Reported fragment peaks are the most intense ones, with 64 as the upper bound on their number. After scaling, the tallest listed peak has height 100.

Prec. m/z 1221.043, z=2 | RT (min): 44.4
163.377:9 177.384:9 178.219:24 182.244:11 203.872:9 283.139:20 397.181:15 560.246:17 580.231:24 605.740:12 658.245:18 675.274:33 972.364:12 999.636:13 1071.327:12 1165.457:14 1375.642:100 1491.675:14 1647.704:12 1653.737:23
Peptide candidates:
#1 [Delta:H(2)C(2)]-AANNYDIYDPETNQIIMNC[Carbamidomethyl]R: 40%
Precursor neutral mass: 2440.071 Da
What each peak is:
b3: 283.139
b4: 397.181
b5: 560.246
y4: 580.231
b6-NH3: 658.245
b6: 675.274
y11: 1375.642
y13: 1653.737

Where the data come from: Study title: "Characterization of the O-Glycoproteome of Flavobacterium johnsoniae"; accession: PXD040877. The sample comes from Flavobacterium johnsoniae UW101. Recorded for this sample: strain: UW101; extract: SDS-PAGE gel bands, trypsin digest. For digestion, trypsin was used. These spectra were measured on Orbitrap Fusion Lumos.